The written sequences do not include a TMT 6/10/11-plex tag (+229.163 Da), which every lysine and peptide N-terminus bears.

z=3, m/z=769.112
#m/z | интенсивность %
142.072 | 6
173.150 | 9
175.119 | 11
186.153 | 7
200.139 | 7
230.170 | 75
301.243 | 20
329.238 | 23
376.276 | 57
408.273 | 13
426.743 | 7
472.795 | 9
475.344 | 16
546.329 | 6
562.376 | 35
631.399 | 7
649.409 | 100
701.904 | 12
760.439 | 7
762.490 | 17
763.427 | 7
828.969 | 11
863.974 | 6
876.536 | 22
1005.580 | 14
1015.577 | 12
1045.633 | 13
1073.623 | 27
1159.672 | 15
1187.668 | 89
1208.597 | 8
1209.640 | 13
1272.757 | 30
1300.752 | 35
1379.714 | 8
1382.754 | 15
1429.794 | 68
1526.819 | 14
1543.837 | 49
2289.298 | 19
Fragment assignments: 376.276 is y1, 475.344 is y2, 562.376 is y3, 649.409 is y4, 762.490 is y5, 876.536 is y6, 1005.580 is y7, 329.238 is b1, 408.273 is b3^2, 472.795 is b4^2, 1073.623 is b5, 1187.668 is b6, 1300.752 is b7, 1429.794 is b8, 1543.837 is b9, 828.969 is b10^2, 631.399 is y4-H2O, 1526.819 is b9-NH3, 863.974 is b11-NH3^2, 301.243 is a1, 1045.633 is a5, 1159.672 is a6, 1272.757 is a7, 230.170 is tag ion
Peptide: VKEEENLENISSVK 0.99
Theoretical neutral mass: 2304.3145 Da | Bonds covered: 12 of 13 | Stretches of unproven order: K2-E3

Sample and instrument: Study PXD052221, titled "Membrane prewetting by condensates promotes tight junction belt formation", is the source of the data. The sample analysed here came from Canis lupus familiaris. Experimental condition: strain: MDCK-II. Digestion of the proteins employed trypsin. Mass spectrometer: Orbitrap Fusion Lumos.